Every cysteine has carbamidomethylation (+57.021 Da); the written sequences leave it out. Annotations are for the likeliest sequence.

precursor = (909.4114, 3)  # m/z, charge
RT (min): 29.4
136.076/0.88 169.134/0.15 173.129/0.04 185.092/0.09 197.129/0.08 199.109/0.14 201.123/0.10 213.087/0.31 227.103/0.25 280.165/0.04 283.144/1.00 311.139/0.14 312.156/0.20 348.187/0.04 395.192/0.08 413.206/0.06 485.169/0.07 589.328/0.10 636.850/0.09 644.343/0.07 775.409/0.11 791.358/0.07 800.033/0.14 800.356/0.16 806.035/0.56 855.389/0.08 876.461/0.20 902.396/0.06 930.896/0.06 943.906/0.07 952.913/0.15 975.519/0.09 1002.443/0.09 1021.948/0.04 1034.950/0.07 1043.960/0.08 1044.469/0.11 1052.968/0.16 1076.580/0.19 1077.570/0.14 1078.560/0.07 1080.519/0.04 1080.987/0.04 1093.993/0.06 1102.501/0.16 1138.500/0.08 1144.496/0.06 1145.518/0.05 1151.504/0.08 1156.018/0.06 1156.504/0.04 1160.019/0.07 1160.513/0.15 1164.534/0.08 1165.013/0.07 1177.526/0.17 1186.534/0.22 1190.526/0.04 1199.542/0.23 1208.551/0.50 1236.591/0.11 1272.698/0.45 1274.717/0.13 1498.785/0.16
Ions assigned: imm. Y (136.076) | int VT-CO (173.129) | int PD-CO (185.092) | int VT (201.123) | int PD (213.087) | a2 (283.144) | b2 (311.139) | int PDV (312.156) | y3 (348.187) | int PDVT (413.206) | y22+++ (806.035) | y16++ (902.396) | y17-H2O++ (943.906) | y17++ (952.913) | y18++ (1002.443) | y19-H2O++ (1043.960) | y19-NH3++ (1044.469) | y19++ (1052.968) | y20-NH3++ (1093.993) | y20++ (1102.501) | y21-NH3++ (1151.504) | y21++ (1160.019) | y21++ iso1 (1160.513) | y22-H2O++ (1199.542) | y22++ (1208.551) | y12 (1236.591)
Call: YFPDVTVTWEVDGTTQTTGIENSK plus a calcium ion in place of two protons (+37.947 Da), site not determined (prob. 35%)

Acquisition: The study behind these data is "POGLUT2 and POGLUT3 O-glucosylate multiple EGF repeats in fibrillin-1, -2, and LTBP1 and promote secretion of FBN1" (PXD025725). Derived from Homo sapiens. Sample details: strain: primary dermal fibroblasts; material: FBN1 immunoprecipitated from conditioned medium; protein: endogenous full-length FBN1. Protease: trypsin. Acquisition: HCD on Q Exactive.